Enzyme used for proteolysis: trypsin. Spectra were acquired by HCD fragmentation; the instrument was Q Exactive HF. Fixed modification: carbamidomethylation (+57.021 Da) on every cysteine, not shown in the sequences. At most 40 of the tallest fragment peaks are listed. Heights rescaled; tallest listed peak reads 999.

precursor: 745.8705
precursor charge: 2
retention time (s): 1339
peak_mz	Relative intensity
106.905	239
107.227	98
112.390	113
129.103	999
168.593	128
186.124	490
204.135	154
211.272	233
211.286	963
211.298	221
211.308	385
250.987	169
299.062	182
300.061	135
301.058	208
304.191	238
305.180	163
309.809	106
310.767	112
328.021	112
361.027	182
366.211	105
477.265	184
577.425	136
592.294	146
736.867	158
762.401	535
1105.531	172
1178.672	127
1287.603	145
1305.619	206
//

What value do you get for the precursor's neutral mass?
The neutral mass is 1489.726 Da, from (m/z − 1.00728) × 2.

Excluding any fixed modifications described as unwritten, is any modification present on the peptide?
Nope.

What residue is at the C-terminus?
K, lysine.

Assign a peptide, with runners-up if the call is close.
GKAEDEVGLDTATGK (near certain)

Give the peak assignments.
y1-H2O (129.103), y8 (762.401), b2 (186.124), y13 (1305.619), y5 (477.265), y11 (1105.531), y3 (305.180), prec-H2O++ (736.867), y2 (204.135), y6 (592.294), b13 (1287.603)

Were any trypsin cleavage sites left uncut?
After K2; 1 in total.